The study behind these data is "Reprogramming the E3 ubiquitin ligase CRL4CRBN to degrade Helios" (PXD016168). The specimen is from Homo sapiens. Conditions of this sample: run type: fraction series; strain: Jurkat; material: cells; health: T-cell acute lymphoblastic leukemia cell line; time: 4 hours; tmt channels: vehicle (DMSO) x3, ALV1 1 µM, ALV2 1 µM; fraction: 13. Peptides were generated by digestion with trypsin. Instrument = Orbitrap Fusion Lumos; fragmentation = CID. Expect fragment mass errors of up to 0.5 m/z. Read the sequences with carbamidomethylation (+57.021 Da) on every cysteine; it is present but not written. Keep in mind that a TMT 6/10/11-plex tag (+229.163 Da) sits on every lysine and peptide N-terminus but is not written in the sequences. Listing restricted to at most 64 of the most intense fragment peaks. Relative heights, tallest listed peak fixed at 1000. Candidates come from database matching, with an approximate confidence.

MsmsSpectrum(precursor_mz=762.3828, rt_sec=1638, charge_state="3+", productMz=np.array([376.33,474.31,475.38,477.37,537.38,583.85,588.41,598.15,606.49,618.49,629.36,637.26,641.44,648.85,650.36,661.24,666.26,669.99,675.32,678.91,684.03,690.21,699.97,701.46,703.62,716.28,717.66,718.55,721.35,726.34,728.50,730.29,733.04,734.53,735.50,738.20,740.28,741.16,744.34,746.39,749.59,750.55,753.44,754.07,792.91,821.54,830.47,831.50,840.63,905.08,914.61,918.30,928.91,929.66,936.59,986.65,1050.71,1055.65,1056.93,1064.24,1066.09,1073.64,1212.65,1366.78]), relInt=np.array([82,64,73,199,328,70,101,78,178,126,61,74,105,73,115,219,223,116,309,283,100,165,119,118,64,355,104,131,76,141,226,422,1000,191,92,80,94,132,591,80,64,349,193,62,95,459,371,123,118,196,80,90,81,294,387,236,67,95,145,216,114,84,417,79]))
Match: VQN(+0.98)EEVGPEHDSQETK
Assignment confidence: 65%
Could also be: VQ(+0.98)NEEVGPEHDSQETK, probability 30%
Too few site-determining ions to place the modification firmly.
Species: Homo sapiens
What each peak is (top candidate): 376.33 [y1] | 477.37 [y2] | 537.38 [y7 2+] | 588.41 [y3-H2O] | 606.49 [y3] | 641.44 [y9-H2O 2+] | 650.36 [y9 2+] | 669.99 [y10-H2O 2+] | 675.32 [b10 2+] | 678.91 [y10 2+] | 701.46 [b4] | 728.50 [y11 2+] | 733.04 [b11 2+] | 734.53 [y4] | 735.50 [y4 13C] | 792.91 [y12 2+] | 821.54 [y5] | 830.47 [b5] | 831.50 [b5 13C] | 840.63 [b13 2+] | 905.08 [b14 2+] | 929.66 [b6] | 936.59 [y6] | 986.65 [b7] | 1055.65 [y7-H2O] | 1073.64 [y7] | 1212.65 [b9]